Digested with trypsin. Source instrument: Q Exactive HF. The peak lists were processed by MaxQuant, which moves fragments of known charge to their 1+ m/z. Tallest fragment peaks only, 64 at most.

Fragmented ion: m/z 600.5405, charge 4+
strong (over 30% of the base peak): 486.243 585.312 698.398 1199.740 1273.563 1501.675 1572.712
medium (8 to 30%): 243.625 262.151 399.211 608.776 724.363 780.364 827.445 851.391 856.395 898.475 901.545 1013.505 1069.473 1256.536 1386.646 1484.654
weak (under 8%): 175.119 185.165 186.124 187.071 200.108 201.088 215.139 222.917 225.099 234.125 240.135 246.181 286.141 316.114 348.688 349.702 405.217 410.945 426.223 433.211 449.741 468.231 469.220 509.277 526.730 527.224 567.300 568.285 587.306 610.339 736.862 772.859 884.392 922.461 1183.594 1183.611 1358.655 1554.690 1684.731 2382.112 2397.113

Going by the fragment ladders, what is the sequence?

For the precursor at m/z 600.5405 in charge state 4+, the neutral mass is 2398.133 Da.

y series from the C-terminal end, starting value H2O + H+ (19.018):
y1 175.119: +156.101 = R
y2 262.151: +87.032 = S
y3 399.211: +137.060 = H
y4 486.243: +87.032 = S
y5 585.312: +99.069 = V
y6 698.398: +113.086 = L/I
y7 827.445: +129.047 = E
y8 898.475: +71.030 = A
y9 1013.505: +115.030 = D
y11 1183.611: +170.106 = a gap (could be A + V, or G + L/I, in either order)
From the last y ion up to MH+: 1215.53 = a gap (residues unknown)

b series, N-terminal end first, starting from the mass of a proton (1.007):
b? 587.306: +586.299 = a gap (residues unknown)
b? 724.363: +137.057 = H
b? 884.392: +160.029 = C(+57.02)
b? 1069.473: +185.081 = a gap (could be A + N, or G + Q, in either order)
b? 1273.563: +204.090 = a gap (could be F + G, in either order)
b? 1386.646: +113.083 = L/I
b? 1501.675: +115.029 = D
b? 1572.712: +71.037 = A

Given the precursor mass, the b ion at 1069.473 and the y ion at 1183.611 break bonds that are 147.06 apart: F
Given the precursor mass, the b ion at 1273.563 and the y ion at 1183.611 break bonds that are 57.03 apart: G

Partial sequence: [586.299]HC(+57.02)[185.081]FGLDAELVSHSR. Any L could be I.

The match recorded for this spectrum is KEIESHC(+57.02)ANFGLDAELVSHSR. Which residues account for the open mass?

586.299 Da is KEIES, whose residues add up to 586.296.
185.081 Da is AN, whose residues add up to 185.080.
The peptide's calculated mass is 2398.134 Da.

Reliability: 99%
Ions assigned:
y4: 486.243
y5: 585.312
b13: 1501.675
y6: 698.398
b11: 1273.563
b14: 1572.712
y9: 1013.505
b9: 1069.473
y7: 827.445
b13-NH3: 1484.654
b15++: 851.391
y3: 399.211
y8: 898.475
b12: 1386.646
b11-NH3: 1256.536
b6: 724.363
y2: 262.151
y4++: 243.625
b10++: 608.776
a7: 856.395
b2-H2O: 240.135
y1: 175.119
int(SH): 225.099
b7: 884.392
b14-H2O: 1554.690
y11: 1183.611
y6++: 349.702
int(FGLD): 433.211
b15-NH3: 1684.731
int(DAE): 316.114
int(GLD): 286.141
b5: 587.306
y7-H2O++: 405.217
y8++: 449.741
int(AE): 201.088
b9-NH3++: 526.730
int(DA): 187.071
y4-NH3: 469.220
y3++: 200.108
y5-NH3: 568.285
a12: 1358.655
y4-H2O: 468.231
y5-H2O: 567.300